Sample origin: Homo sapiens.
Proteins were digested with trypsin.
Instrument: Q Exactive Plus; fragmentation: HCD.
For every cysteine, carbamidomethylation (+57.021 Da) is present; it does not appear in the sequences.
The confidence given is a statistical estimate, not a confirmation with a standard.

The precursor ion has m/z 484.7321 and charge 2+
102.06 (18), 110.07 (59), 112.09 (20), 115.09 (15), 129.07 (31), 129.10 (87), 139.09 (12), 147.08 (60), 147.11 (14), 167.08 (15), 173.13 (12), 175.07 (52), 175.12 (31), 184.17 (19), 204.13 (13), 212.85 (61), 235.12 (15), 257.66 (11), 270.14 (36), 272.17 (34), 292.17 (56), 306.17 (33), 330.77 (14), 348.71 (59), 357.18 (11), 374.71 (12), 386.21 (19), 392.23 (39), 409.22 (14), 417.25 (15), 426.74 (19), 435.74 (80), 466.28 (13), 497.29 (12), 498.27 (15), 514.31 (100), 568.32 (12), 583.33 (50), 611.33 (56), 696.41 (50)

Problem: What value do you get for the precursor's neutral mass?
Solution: The calculation (m/z − 1.00728) × 2 returns 967.450 Da.

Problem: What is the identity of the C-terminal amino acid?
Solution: K, lysine.

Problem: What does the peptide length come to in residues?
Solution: 9 residues in total.

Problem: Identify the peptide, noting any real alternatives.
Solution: SSLS(+79.97)PGRGK [confident, 99%]

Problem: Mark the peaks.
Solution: 147.11 = y1; 204.13 = y2; 417.25 = y4; 514.31 = y5; 257.66 = y5 2+; 175.07 = b2; 129.10 = y1-H2O; 497.29 = y5-NH3; 583.33 = y6-H3PO4; 292.17 = y6-H3PO4 2+; 696.41 = y7-H3PO4; 348.71 = y7-H3PO4 2+; 392.23 = y8-H3PO4 2+; 270.14 = b3-H2O; 357.18 = b4-H3PO4; 147.08 = a2; 435.74 = p-H3PO4 2+; 112.09 = immonium R-NH3

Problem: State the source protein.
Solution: Probable ATP-dependent RNA helicase DDX23 (DDX23, Q9BUQ8), residues 106 to 114.